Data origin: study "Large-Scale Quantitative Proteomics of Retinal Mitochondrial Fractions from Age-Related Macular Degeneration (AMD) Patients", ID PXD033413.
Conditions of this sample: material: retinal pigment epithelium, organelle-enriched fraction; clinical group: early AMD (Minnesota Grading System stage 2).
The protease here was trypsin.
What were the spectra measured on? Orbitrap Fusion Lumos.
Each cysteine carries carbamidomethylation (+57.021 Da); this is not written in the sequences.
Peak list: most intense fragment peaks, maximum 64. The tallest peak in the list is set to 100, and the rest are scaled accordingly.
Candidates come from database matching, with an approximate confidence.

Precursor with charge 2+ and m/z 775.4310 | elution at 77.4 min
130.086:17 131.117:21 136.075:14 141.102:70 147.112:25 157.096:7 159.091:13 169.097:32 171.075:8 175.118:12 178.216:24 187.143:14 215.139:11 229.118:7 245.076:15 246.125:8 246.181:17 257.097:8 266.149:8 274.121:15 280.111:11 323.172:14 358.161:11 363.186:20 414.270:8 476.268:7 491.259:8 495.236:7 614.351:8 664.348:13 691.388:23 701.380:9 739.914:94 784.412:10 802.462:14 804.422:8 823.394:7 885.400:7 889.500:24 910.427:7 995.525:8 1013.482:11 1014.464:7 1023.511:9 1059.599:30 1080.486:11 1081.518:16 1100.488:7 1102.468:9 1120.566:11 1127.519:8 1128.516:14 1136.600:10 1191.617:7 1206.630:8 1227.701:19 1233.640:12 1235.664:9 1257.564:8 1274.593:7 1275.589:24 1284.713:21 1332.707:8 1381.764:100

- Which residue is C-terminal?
  Lysine, symbol K.

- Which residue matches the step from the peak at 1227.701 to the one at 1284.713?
  The difference is 57.012, which corresponds to glycine (G), residue mass 57.021.

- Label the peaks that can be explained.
  y1 at 147.112; y2 at 246.181; y8 at 802.462; y9 at 889.500; y11 at 1059.599; y13 at 1227.701; y13++ at 614.351; y14 at 1284.713; y15 at 1381.764; y15++ at 691.388; y16++ at 739.914; b2 at 169.097; b3 at 266.149; b4 at 323.172; b6 at 491.259; b14 at 1191.617; y1-NH3 at 130.086; a2 at 141.102

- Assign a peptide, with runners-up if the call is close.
  APPGPAGLSGGESLLVK
Conf.: 0.99
Lower-ranked matches: none

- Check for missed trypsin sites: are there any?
  Zero.

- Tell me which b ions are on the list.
  b2, b3, b4, b6 and b14.

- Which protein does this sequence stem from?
  Striatin-4 (STRN4, Q9NRL3), residues 222 to 238.